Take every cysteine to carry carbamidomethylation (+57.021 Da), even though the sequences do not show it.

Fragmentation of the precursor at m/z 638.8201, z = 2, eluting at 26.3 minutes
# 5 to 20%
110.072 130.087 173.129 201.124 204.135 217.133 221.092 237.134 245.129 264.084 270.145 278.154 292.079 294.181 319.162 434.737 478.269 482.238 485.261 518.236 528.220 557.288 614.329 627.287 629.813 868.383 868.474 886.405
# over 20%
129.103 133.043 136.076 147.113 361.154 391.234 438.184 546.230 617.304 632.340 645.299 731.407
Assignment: YGSTHVPGSPFK, probability 0.99
PTMs: none; Molecular formula: C59H85N15O17; Bonds covered: 10 of 11; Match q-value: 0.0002; From protein: Filamin-A-like (LOC116305872, A0A6P8IWE9); Protein positions: 918-929; Order not fixed by the main ion series: P7-G8
Ions assigned: y6 at 632.340 | b6 at 645.299 | y1 at 147.113 | y3 at 391.234 | y7 at 731.407 | imm Y at 136.076 | y1-H2O at 129.103 | b5 at 546.230 | a6 at 617.304 | a5 at 518.236 | y1-NH3 at 130.087 | imm H at 110.072 | b9 at 886.405 | b2 at 221.092 | y11^2 at 557.288 | y8 at 868.474 | y6-H2O at 614.329 | y2 at 294.181 | int(HV) at 237.134 | precursor-H2O^2 at 629.813 | y8^2 at 434.737 | int(PF-CO) at 217.133 | b5-H2O at 528.220 | b6-H2O at 627.287 | int(PF) at 245.129 | y9^2 at 485.261 | y4 at 478.269

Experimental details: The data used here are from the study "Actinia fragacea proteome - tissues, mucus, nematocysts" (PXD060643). The analysed material came from Actinia fragacea. Recorded for this sample: extract: SDT buffer protein extract, trypsin digest. The digest was prepared with trypsin. Run on Q Exactive HF, fragmented with HCD.